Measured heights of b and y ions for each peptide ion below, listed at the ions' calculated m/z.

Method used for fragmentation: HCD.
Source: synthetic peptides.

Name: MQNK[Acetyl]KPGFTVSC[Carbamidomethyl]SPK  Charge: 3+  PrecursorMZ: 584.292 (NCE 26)
147.113=0.02 = y1
244.166=0.04 = y2
260.106=0.23 = b2
374.149=0.02 = b3
487.250=0.03 = b8++
491.228=0.02 = y4
537.774=0.03 = b9++
540.263=0.09 = y10++
544.255=0.05 = b4
587.308=0.02 = b10++
604.311=0.12 = y11++
677.329=0.09 = y6
689.363=0.14 = y12++
746.385=1.00 = y13++
778.376=0.10 = y7
810.414=0.22 = y14++
925.445=0.02 = y8
982.466=0.03 = y9
1079.519=0.24 = y10
1207.614=0.02 = y11

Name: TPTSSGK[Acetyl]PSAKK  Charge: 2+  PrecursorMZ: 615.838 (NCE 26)
147.113=0.14 = y1
199.108=0.37 = b2
275.208=0.08 = y2
300.155=0.11 = b3
346.245=0.03 = y3
387.187=0.09 = b4
422.748=0.05 = y8++
433.277=0.03 = y4
466.264=0.05 = y9++
474.219=0.09 = b5
516.788=0.64 = y10++
530.330=0.54 = y5
565.314=1.00 = y11++
700.435=0.06 = y6
701.346=0.24 = b7
757.457=0.31 = y7
844.489=0.36 = y8
931.521=0.47 = y9
956.468=0.09 = b10
1032.568=0.50 = y10
1084.563=0.09 = b11
1129.621=0.02 = y11

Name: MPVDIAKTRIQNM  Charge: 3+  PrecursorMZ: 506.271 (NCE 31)
150.058=0.10 = y1
229.101=0.02 = b2
264.101=0.04 = y2
328.169=0.02 = b3
443.196=0.03 = b4
445.747=0.02 = y7++
481.266=0.03 = y8++
537.808=0.06 = y9++
556.280=0.02 = b5
595.322=0.20 = y10++
627.355=0.03 = b11++
644.856=0.21 = y11++
661.345=0.03 = y5
684.377=0.09 = b12++
693.382=1.00 = y12++
762.393=0.10 = y6
890.488=0.07 = y7
961.525=0.10 = y8
1074.609=0.02 = y9
1189.636=0.05 = y10

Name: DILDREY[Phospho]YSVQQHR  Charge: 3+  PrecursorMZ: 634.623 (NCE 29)
175.119=0.12 = y1
229.118=0.19 = b2
284.651=0.06 = y4++
312.178=0.11 = y2
334.185=0.09 = y5++
342.202=0.02 = b3
377.701=0.07 = y6++
440.236=0.21 = y3
459.233=0.03 = y7++
493.205=0.05 = b7++
568.295=0.48 = y4
574.737=0.01 = b8++
580.748=0.02 = y8++
613.330=0.02 = b5
618.253=0.04 = b9++
667.363=0.16 = y5
723.320=0.11 = y10++
742.373=0.08 = b6
754.395=0.20 = y6
780.833=0.28 = y11++
837.375=1.00 = y12++
893.917=0.01 = y13++
917.459=0.06 = y7
985.403=0.15 = b7
1148.466=0.06 = b8
1160.488=0.01 = y8
1235.498=0.08 = b9
1334.566=0.03 = b10

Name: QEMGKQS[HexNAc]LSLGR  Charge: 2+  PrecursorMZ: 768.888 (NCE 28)
175.119=0.08 = y1
232.140=0.43 = y2
258.108=0.86 = b2
345.224=0.16 = y3
389.149=0.29 = b3
432.257=0.31 = y4
446.170=0.12 = b4
574.265=0.13 = b5
640.337=0.52 = y10++
835.452=0.72 = y6
963.511=1.00 = y7
1091.605=0.13 = y8
1148.627=0.58 = y9
1279.667=0.61 = y10

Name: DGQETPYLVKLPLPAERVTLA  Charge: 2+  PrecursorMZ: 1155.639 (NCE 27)
856.489=0.29 = y8
890.540=0.43 = y16++
904.405=0.14 = b8
941.064=0.29 = y17++
1003.473=0.14 = b9
1066.625=1.00 = y10
1098.125=0.57 = y20++
1111.115=0.14 = b20++
1179.710=0.43 = y11
1244.652=0.29 = b11
1307.805=0.29 = y12

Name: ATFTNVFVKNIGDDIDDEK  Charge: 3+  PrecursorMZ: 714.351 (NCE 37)
147.113=0.47 = y1
173.092=0.37 = b2
276.155=0.69 = y2
391.182=0.48 = y3
421.208=0.05 = b4
506.209=0.52 = y4
619.293=0.46 = y5
631.299=0.14 = y11++
634.320=0.03 = b6
680.833=0.05 = y12++
734.320=0.38 = y6
754.367=0.04 = y13++
781.388=0.03 = b7
803.902=0.04 = y14++
849.347=0.16 = y7
880.456=0.04 = b8
906.369=1.00 = y8
911.447=0.06 = y16++
1019.453=0.36 = y9
1122.594=0.07 = b10
1133.496=0.44 = y10
1261.591=0.31 = y11
1360.659=0.14 = y12
1507.728=0.06 = y13

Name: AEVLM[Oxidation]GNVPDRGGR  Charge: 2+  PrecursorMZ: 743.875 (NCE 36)
175.119=0.19 = y1
201.087=1.00 = b2
289.162=0.35 = y3
300.155=0.86 = b3
413.239=0.11 = b4
435.731=0.04 = y8++
445.263=0.59 = y4
464.241=0.20 = y9++
560.275=0.04 = b5
594.301=0.04 = y11++
643.835=0.05 = y12++
657.343=0.16 = y6
927.476=0.16 = y9

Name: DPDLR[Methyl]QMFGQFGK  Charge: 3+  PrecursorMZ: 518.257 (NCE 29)
147.113=0.06 = y1
204.134=0.06 = y2
213.087=0.08 = b2
328.114=0.08 = b3
342.179=0.04 = y6++
351.203=0.08 = y3
370.190=0.05 = b6++
536.283=0.36 = y5
556.787=0.23 = y9++
613.329=0.49 = y10++
670.843=1.00 = y11++
683.351=0.35 = y6
719.369=0.09 = y12++

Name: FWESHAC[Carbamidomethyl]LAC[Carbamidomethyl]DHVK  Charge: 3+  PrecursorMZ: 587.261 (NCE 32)
147.113=0.19 = y1
246.181=0.18 = y2
334.155=0.35 = b2
344.148=0.04 = b5++
383.240=0.33 = y3
459.682=0.04 = b7++
498.267=0.05 = y4
605.776=0.47 = y10++
649.292=0.53 = y11++
658.298=0.31 = y5
713.814=1.00 = y12++
729.335=0.52 = y6
806.853=0.86 = y13++
842.419=0.30 = y7
918.356=0.13 = b7
1002.450=0.47 = y8
1073.487=0.54 = y9
1210.546=0.04 = y10
1297.578=0.04 = y11

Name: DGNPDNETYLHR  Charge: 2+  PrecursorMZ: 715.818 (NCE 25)
173.056=0.03 = b2
175.119=0.06 = y1
287.099=0.10 = b3
312.178=0.09 = y2
425.262=0.06 = y3
466.733=0.03 = y7++
499.178=0.02 = b5
572.773=1.00 = y9++
588.325=0.06 = y4
629.794=0.09 = y10++
658.305=0.11 = y11++
689.373=0.10 = y5
742.264=0.02 = b7
818.416=0.06 = y6
932.458=0.10 = y7
1047.485=0.05 = y8
1119.459=0.01 = b10
1144.538=0.24 = y9
1256.518=0.03 = b11

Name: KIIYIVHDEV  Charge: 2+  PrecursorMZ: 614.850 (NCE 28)
242.186=0.24 = b2
355.270=0.18 = b3
362.156=0.04 = y3
434.276=0.04 = b7++
491.790=0.20 = b8++
499.215=0.68 = y4
518.334=0.06 = b4
556.311=0.52 = b9++
598.283=0.40 = y5
631.418=0.10 = b5
711.367=0.18 = y6
730.486=0.14 = b6
867.545=0.10 = b7
874.430=0.58 = y7
982.572=0.10 = b8
987.515=1.00 = y8
1100.599=0.38 = y9